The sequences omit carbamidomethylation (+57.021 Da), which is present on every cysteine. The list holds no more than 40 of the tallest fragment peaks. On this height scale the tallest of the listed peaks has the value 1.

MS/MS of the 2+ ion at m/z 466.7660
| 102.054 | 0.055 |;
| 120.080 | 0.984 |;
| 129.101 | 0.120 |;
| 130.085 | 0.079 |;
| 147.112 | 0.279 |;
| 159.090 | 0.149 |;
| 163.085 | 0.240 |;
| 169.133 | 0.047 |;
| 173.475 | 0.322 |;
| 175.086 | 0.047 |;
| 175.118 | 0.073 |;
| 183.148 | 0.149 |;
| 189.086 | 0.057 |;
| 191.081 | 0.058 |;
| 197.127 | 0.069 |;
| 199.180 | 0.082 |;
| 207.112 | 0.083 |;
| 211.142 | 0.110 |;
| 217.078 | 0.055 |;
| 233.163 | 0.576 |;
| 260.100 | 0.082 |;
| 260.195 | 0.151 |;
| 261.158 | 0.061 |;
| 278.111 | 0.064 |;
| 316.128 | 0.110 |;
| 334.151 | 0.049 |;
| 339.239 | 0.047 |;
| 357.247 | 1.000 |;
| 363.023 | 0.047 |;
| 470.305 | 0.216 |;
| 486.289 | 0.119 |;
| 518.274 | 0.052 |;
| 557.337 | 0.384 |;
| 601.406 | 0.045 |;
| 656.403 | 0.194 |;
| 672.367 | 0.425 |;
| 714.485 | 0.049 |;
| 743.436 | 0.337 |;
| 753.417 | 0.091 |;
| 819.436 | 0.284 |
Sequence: LFWEPLK (prob. 99%)
Calculated mass: 931.5167 Da
Precursor error: +0.8 ppm
Explained intensity: 64%
Bond coverage: 6 of 6
Protein: Glutathione peroxidase (ROHU_029530, A0A498LWG8)
Location: 93-99
Precursor neutral mass: 931.517 Da
Residues whose order the peaks leave open: none
Annotation: imm E (102.054) | imm F (120.080) | y_1-H2O (129.101) | y_1-NH3 (130.085) | y_1 (147.112) | imm W (159.090) | int(PL-CO) (183.148) | int(PL) (211.142) | a_2 (233.163) | y_2 (260.195) | b_2 (261.158) | int(WE) (316.128) | int(FW) (334.151) | y_3-H2O (339.239) | y_3 (357.247) | y_4 (486.289) | y_5 (672.367) | y_6 (819.436)

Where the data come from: The sample comes from Labeo rohita. Experimental condition: material: intestine tissue; treatment: vehicle (PBS injection); time: 48 hours post infection. The protease used was trypsin. Tandem mass spectra were obtained on Orbitrap Fusion by means of HCD fragmentation.